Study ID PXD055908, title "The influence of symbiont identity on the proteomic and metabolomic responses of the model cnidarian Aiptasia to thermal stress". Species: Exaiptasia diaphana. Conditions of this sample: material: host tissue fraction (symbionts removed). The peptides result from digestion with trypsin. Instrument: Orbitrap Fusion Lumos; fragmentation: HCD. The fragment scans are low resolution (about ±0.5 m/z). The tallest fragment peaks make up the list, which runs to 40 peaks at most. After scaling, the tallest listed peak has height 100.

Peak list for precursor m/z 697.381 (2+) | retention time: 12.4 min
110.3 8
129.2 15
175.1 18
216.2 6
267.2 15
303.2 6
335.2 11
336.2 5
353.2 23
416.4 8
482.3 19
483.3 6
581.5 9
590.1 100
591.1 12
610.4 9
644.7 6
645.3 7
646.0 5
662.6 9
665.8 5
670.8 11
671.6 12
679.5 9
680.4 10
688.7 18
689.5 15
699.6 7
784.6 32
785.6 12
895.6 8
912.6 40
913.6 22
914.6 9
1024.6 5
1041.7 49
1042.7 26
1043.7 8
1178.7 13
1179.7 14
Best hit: SQHEQSPAIIKR, probability 99%
Chemical formula: C59H100N20O19
Calculated mass: 1392.7474 Da
Explained intensity: 72%
Backbone bonds with an ion: 7 of 11
Species: Exaiptasia diaphana
Observed mass: 1392.747 Da
Residues the ladder does not order: S1-Q2, S6-I9
Fragment annotation: 590.1 y10(2+), 1041.7 y9, 912.6 y8, 784.6 y7, 1042.7 y9+i, 353.2 b3, 913.6 y8+i, 482.3 b4, 688.7 p-18(2+), 175.1 y1, 1178.7 y10, 785.6 y7+i, 335.2 b3-18, 680.4 b6-17 or y6-17, 610.4 b5, 895.6 y8-17, 416.4 y3, 110.3 imm H, 216.2 b2, 483.3 b4+i, 303.2 y2, 1024.6 y9-17